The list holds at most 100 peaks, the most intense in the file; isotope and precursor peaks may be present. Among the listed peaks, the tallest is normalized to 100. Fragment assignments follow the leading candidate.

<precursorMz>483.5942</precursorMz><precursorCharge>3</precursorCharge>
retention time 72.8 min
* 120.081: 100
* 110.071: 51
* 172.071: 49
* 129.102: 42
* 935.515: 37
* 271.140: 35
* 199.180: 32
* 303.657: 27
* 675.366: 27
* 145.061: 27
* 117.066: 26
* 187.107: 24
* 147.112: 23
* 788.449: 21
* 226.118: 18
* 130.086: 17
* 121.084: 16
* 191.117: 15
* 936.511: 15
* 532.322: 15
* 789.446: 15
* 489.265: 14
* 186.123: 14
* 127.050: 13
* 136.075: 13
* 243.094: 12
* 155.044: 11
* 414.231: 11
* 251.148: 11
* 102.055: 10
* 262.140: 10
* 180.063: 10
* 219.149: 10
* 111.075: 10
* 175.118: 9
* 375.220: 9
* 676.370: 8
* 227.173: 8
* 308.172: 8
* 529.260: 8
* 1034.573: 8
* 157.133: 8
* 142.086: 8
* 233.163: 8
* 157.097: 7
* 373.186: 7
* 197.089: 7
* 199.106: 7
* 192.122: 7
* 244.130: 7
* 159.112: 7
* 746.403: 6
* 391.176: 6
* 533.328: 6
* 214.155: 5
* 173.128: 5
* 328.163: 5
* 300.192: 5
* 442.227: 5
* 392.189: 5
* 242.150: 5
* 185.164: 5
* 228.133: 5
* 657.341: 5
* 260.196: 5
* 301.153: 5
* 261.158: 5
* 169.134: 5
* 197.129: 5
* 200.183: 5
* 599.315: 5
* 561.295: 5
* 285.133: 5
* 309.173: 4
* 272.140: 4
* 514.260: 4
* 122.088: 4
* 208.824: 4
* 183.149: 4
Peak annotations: a2+ at 117.066, immonium F at 120.081, immonium F isotope at 121.084, immonium F 2nd isotope at 122.088, b2-H2O+ at 127.050, y1-H2O+ at 129.102, y1-NH3+ at 130.086, b2+ at 145.061, y1+ at 147.112, b3-H2O+ at 226.118, b3+ at 244.130, y2+ at 262.140, internal VGN at 271.140, internal VGN isotope at 272.140, b4+ at 301.153, internal GVGN at 328.163, y3+ at 375.220, internal IK[Carboxymethyl]N at 414.231, y4+ at 489.265, b6+ at 514.260, b10-NH3++ at 529.260, y5+ at 675.366, y5+ isotope at 676.370, y6+ at 788.449, y6+ isotope at 789.446, y7+ at 935.515, y7+ isotope at 936.511, y8+ at 1034.573
ID: SGVGNVFIK[Carboxymethyl]NLDK, probability 75%
Precursor neutral mass: 1447.761 Da

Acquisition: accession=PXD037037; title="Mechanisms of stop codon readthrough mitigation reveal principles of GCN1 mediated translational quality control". Organisms in this study: Caenorhabditis elegans and Homo sapiens. Proteins were digested with trypsin. How were the spectra acquired? On Q Exactive HF, using HCD.